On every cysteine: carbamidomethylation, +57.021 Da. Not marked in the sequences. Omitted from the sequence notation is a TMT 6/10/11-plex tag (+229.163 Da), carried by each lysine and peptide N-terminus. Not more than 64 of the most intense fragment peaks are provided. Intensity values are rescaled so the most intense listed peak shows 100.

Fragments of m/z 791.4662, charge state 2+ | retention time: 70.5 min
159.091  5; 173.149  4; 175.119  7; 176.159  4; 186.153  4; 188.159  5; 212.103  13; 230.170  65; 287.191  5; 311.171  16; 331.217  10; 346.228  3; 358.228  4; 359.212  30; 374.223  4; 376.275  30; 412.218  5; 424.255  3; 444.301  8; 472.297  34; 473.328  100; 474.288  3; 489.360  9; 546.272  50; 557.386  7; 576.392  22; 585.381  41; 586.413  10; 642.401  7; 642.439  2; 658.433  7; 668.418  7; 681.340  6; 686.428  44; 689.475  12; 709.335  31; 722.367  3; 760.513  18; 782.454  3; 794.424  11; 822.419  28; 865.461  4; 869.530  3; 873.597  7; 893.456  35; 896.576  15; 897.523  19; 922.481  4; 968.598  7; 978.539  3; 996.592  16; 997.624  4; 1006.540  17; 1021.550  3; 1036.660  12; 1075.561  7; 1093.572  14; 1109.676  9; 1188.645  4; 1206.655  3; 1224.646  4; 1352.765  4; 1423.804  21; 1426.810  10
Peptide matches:
- GSGDYIALSLK (99%)
Modified residues: only the fixed ones
Formula: C66[13C]8H122N14[15N]2O21
Monoisotopic mass: 1580.9180 Da
Explained intensity: 45%
Measured neutral mass: 1580.918 Da
Residues the ladder does not order: G3-D4
Assigned peaks:
230.170 intact tag
287.191 b(1)
346.228 a(2)
374.223 b(2)
376.275 y(1)
489.360 y(2)
546.272 b(4)
576.392 y(3)
681.340 a(5)
689.475 y(4)
709.335 b(5)
760.513 y(5)
782.454 precursor-H2O^2
794.424 a(6)
822.419 b(6)
865.461 a(7)
873.597 y(6)
893.456 b(7)
978.539 a(8)
1006.540 b(8)
1036.660 y(7)
1075.561 b(9)-H2O
1093.572 b(9)
1188.645 b(10)-H2O
1206.655 b(10)

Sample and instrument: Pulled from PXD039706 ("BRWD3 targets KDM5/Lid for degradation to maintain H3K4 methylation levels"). The analysed material came from Drosophila melanogaster. Experimental condition: material: embryos; time: 18-24 h after egg laying; extract: anti-HA immunoprecipitation; mixed conditions: BRWD3-HA IP and Oregon-R control IP, 3 replicates each. Proteins were digested with trypsin. Run on Orbitrap Fusion, fragmented with HCD.